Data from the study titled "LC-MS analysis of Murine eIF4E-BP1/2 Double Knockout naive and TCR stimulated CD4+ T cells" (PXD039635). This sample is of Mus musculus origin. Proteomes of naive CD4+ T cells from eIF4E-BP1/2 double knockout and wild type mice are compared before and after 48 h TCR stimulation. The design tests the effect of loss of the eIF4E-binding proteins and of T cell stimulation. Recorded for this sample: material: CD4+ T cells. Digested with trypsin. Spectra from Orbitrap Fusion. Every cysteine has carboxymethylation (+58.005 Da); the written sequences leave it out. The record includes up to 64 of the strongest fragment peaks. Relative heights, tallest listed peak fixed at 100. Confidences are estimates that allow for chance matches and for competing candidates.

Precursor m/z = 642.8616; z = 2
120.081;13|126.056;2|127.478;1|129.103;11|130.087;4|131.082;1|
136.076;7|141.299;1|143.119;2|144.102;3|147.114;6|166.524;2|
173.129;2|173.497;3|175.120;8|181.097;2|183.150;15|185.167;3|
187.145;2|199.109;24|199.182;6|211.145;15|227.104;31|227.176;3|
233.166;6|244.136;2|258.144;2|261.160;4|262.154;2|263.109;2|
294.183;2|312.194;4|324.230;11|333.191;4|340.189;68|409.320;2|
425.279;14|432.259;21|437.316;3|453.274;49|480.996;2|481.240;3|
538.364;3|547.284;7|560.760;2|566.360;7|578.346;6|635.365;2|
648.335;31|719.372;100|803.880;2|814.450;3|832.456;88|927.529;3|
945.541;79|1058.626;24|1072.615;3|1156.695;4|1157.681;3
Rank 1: EPLIISKDDVR
Assignment confidence: near certain
Alternative assignments: -
Theoretical neutral mass: 1283.7085 Da | Precursor error: +0.1 ppm | Intensity explained: 77% | Cleavages seen: 6 of 10 | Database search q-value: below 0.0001 | From protein: Cadherin-9 (Cdh9, P70407) | Residues: 642-652 | Species: Mus musculus | Neutral mass: 1283.709 Da
Assigned peaks:
175.120: y1
183.150: internal-PL-CO
199.109: a2
199.182: internal-LI-CO
211.145: internal-PL
227.104: b2
227.176: internal-LI
312.194: a3
324.230: internal-PLI
340.189: b3
425.279: a4
437.316: internal-PLII
453.274: b4
538.364: a5
566.360: b5
578.346: y10 2+
719.372: y6
814.450: y7-H2O
832.456: y7
927.529: y8-H2O
945.541: y8
1058.626: y9